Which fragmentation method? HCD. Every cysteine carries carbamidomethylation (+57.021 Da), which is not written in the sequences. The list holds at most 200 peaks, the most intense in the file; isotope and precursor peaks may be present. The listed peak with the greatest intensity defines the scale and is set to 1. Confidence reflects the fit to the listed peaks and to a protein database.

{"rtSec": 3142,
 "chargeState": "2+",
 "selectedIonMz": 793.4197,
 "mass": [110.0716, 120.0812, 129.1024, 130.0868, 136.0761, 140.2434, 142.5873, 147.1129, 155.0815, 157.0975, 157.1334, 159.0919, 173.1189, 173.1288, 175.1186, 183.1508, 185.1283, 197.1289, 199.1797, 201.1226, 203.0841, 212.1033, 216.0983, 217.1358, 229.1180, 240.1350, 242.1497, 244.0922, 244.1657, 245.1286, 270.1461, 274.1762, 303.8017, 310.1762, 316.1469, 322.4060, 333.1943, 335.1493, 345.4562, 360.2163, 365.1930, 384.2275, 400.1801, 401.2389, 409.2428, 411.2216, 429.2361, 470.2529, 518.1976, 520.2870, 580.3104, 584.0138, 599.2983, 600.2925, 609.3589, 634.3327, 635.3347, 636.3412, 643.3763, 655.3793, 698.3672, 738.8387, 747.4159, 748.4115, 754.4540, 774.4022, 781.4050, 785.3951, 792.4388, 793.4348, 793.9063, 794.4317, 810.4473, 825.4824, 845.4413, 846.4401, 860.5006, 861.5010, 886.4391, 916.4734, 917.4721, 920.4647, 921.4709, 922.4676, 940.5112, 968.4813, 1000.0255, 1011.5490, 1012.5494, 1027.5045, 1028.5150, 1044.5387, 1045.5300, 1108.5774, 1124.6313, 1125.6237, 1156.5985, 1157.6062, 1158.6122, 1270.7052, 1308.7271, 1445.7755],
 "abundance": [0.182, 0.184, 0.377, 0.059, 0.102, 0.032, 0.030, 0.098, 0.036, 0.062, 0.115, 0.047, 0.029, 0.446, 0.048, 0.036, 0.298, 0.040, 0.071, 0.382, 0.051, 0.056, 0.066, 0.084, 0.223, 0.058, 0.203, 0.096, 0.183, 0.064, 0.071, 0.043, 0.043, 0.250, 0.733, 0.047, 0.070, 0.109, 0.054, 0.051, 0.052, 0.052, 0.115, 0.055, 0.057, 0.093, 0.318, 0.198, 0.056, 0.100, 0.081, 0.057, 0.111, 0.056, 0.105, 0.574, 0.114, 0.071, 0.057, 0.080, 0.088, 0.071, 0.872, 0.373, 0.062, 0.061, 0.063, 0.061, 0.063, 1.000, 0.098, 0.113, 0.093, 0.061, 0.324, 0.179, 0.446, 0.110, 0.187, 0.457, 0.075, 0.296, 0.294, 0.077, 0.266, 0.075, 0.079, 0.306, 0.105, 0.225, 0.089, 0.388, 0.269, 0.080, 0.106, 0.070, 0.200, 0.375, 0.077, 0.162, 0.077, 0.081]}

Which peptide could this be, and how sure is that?
SIDLLQAFVEHWK
Posterior probability: 99%

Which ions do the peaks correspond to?
ion	m/z
y1 +K	147.1129
y2 +W	333.1943
y3 +H	470.2529
y4 +E	599.2983
y5 +V	698.3672
y6 +F	845.4413
y7 +A	916.4734
y8 +Q	1044.5387
y9 +L	1157.6062
y10 +L	1270.7052
b2 +SI	201.1226
b3 +D	316.1469
b4 +L	429.2361
y1-H2O	129.1024
y1-NH3	130.0868
y8-NH3	1027.5045
b4-H2O	411.2216
a2	173.1288
a4	401.2389
immonium H	110.0716
immonium F	120.0812
immonium W	159.0919
y6 M+1	846.4401
y7 M+1	917.4721
y8-NH3 M+1	1028.5150
y9 M+1	1158.6122

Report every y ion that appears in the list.
y1, y2, y3, y4, y5, y6, y7, y8, y9 and y10.

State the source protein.
FHF complex subunit HOOK-interacting protein 2B (FHIP2B, Q86V87), residues 19 to 31.

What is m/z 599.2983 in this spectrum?
What appears at m/z 599.2983 is y4, namely the last 4 residues (EHWK), charge 1+.

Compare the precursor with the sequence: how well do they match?
m/z (calc) = 793.4223; error = -3.3 ppm.